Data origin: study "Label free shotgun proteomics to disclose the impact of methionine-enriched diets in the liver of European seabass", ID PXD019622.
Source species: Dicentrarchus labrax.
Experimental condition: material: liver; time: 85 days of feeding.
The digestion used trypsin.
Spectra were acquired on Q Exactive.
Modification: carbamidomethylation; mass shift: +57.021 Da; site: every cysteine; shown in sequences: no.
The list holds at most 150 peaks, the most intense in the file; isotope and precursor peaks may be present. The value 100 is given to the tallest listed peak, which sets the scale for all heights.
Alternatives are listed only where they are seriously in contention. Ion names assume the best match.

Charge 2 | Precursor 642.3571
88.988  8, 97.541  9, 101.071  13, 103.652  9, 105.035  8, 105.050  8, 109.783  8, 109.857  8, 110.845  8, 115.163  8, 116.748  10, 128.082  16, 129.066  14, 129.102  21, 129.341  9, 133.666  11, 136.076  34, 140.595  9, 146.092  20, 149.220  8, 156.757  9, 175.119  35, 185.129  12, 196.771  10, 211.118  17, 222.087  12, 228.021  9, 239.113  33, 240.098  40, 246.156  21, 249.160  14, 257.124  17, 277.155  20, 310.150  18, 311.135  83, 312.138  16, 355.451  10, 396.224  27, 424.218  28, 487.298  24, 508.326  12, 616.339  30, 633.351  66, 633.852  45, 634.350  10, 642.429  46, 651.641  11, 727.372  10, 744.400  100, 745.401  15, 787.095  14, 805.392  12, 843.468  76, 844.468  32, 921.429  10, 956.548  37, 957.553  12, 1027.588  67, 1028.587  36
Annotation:
mz,ion
175.12,y1 +R
246.16,y2 +A
487.30,y4 +QL
616.34,y5 +E
744.40,y6 +Q
843.47,y7 +V
956.55,y8 +L
1027.59,y9 +A
257.12,b2 +QQ
727.37,y6-17
239.11,b2-18
240.10,b2-17
310.15,b3-18
311.14,b3-17
424.22,b4-17
101.07,a1
633.35,precursor-18^2
185.13,int. AL
312.14,b3-17 M+1
633.85,precursor-18^2 M+1
634.35,precursor-18^2 M+2
745.40,y6 M+1
844.47,y7 M+1
957.55,y8 M+1
1028.59,y9 M+1
Putative peptide: QQALVQEQLAR
Estimated probability: 0.99
Next best: none
Mods: none; Molecular formula: C54H94N18O18; Monoisotopic mass: 1282.6993 Da; Precursor mass error: +0.2 ppm; Observed mass: 1282.700 Da; Order not shown by the fragments: Q8-L9